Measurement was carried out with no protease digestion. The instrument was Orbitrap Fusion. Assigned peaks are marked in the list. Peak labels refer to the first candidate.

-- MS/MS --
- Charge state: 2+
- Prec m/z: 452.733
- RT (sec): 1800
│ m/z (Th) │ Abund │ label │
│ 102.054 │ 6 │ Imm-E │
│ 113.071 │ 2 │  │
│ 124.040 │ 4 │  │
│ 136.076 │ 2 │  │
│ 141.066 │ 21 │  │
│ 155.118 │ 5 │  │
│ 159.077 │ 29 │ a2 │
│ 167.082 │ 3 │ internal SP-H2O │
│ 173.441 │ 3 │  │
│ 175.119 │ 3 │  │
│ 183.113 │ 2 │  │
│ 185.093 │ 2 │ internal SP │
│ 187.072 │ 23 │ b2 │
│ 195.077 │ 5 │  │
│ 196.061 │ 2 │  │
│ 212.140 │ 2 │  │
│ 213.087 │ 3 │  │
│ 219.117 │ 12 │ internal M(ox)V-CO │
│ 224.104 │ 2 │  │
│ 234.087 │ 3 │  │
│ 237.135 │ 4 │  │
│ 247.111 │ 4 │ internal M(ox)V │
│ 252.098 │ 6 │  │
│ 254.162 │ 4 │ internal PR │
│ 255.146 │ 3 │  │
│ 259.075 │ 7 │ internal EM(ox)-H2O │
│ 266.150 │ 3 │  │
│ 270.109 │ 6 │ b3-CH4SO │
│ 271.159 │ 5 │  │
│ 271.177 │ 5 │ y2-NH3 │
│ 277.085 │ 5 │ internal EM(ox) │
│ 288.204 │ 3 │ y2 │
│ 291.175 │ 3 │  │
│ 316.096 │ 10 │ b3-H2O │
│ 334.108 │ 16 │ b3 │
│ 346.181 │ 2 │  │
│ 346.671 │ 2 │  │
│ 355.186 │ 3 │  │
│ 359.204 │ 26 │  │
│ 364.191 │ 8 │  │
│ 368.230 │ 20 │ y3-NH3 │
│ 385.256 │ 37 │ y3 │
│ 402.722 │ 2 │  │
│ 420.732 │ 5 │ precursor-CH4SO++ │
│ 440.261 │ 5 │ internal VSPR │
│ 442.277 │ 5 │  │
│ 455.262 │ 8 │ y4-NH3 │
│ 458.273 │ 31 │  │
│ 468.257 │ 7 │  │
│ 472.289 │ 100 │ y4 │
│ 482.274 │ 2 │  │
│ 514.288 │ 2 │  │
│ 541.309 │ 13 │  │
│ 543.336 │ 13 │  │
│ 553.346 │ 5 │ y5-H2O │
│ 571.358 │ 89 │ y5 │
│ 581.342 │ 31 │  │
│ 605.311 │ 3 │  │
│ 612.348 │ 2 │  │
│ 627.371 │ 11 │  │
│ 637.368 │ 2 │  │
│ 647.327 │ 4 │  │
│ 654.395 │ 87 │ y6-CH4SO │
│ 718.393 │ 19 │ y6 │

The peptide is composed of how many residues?
8 residues long.

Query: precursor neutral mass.
A neutral mass of 903.451 Da follows from (m/z − 1.00728) × 2.

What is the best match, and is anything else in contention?
GEM(ox)VSPRI
Posterior probability: 99%

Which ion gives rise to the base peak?
Peak at m/z 472.289, assigned y4: the last 4 residues (SPRI), charge 1+.

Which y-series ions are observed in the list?
y2, y3, y4, y5 and y6.

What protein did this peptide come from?
Centrosome and spindle pole-associated protein 1 (CSPP1, Q1MSJ5), residues 523 to 530.